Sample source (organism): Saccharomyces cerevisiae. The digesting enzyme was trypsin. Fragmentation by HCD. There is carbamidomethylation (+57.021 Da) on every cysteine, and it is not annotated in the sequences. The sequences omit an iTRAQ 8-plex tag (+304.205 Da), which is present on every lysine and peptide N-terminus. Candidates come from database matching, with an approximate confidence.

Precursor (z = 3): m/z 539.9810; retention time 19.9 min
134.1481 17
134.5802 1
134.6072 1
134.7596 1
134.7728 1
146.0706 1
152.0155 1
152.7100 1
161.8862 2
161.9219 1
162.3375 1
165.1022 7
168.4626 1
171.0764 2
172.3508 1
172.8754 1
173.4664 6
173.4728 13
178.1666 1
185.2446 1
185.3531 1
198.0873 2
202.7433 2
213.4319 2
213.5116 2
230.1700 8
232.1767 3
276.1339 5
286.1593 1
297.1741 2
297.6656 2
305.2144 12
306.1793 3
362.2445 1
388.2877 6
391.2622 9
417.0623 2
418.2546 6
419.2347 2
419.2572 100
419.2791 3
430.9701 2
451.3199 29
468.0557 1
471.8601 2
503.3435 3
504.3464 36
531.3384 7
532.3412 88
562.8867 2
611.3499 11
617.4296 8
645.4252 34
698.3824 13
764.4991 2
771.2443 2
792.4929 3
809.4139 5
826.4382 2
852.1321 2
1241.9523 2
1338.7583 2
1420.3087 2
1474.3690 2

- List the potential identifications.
  NLIFQSCK (confidence 0.99)

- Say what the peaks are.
  b1: 419.2572
b2: 532.3412
a2: 504.3464
b3: 645.4252
y1: 451.3199
y3: 698.3824
cleaved tag: 305.2144
y2: 611.3499
a1: 391.2622
a3: 617.4296
int. FQ: 276.1339
y4-NH3: 809.4139
b4: 792.4929
y2 2+: 306.1793
a4: 764.4991
y4: 826.4382
y2-NH3 2+: 297.6656